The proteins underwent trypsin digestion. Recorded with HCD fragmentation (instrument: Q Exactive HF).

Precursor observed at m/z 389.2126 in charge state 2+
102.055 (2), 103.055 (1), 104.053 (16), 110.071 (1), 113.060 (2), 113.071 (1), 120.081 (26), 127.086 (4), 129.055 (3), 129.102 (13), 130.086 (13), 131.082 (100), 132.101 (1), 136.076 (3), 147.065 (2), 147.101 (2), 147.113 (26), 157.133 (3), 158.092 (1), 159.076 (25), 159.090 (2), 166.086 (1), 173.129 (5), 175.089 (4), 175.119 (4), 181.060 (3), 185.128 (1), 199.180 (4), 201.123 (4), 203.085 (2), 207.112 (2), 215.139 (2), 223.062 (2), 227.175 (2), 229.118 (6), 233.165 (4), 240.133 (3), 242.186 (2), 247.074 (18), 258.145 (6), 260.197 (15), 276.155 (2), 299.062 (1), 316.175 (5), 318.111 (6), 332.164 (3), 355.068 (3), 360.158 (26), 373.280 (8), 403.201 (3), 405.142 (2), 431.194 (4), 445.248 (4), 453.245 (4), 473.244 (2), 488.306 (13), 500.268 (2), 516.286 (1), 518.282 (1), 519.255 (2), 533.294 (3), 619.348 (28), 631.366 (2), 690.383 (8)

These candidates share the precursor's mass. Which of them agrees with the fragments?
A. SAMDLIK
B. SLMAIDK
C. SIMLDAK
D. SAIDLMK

Option A. Count the b and y ions that match: 8 for A, 6 for B, 5 for C and 5 for D.

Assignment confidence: confident, 99%
Peaks accounted for:
- 104.053: imm. M
- 129.102: y1-18
- 130.086: y1-17
- 131.082: a2
- 147.113: y1
- 159.076: b2
- 175.089: int. AM-28
- 199.180: int. LI-28
- 201.123: int. DL-28
- 203.085: int. AM
- 227.175: int. LI
- 229.118: int. DL
- 242.186: y2-18
- 247.074: int. MD
- 260.197: y2
- 318.111: int. AMD
- 360.158: int. MDL
- 373.280: y3
- 405.142: b4
- 431.194: int. AMDL
- 473.244: int. MDLI
- 488.306: y4
- 619.348: y5
- 690.383: y6